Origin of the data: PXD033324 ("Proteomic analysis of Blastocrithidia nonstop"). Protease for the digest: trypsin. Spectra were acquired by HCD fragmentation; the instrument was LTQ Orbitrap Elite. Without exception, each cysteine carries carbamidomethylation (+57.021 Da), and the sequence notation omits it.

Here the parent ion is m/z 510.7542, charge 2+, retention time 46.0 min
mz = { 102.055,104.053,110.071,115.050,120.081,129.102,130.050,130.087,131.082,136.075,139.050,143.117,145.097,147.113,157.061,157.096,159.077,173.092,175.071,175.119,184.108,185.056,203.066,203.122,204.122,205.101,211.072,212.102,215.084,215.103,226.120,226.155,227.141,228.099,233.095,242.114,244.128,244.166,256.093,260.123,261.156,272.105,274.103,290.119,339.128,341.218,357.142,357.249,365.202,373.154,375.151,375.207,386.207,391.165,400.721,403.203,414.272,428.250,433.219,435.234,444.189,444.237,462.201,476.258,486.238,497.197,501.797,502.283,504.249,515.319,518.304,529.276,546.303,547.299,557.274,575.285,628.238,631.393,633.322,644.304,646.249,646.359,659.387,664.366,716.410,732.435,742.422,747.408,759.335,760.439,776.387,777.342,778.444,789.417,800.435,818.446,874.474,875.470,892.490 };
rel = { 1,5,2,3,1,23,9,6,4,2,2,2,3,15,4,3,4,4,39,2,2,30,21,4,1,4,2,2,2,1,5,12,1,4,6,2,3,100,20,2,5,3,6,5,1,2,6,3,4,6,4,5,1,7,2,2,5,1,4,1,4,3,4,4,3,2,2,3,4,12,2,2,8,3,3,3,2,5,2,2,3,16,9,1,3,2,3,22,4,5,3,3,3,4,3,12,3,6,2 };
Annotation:
147.113  y1
244.166  y2
357.249  y3
414.272  y4
515.319  y5
646.359  y6
747.408  y7
818.446  y8
203.066  b2
274.103  b3
375.151  b4
777.342  b8
129.102  y1-H2O
130.087  y1-NH3
226.155  y2-H2O
227.141  y2-NH3
365.202  y7-H2O++
800.435  y8-H2O
400.721  y8-H2O++
444.237  y9-H2O++
185.056  b2-H2O
256.093  b3-H2O
357.142  b4-H2O
646.249  b7-H2O
759.335  b8-H2O
175.071  a2
131.082  internal SA-CO
145.097  internal AT-CO
159.077  internal SA
173.092  internal AT
205.101  internal TM-CO
215.084  internal TM-H2O
233.095  internal TM
242.114  internal SAT-H2O
260.123  internal SAT
272.105  internal MTG-H2O
290.119  internal MTG
391.165  internal SATM
403.203  internal MTGI
104.053  imm. M
Peptide: DSATMTGIPK (confidence 99%)
Modified residues: none; Elemental formula: C42H73N11O16S; Error: -1.9 ppm; Backbone bonds with an ion: 8 of 9; Precursor neutral mass: 1019.494 Da; Residues the ladder does not order: D1-S2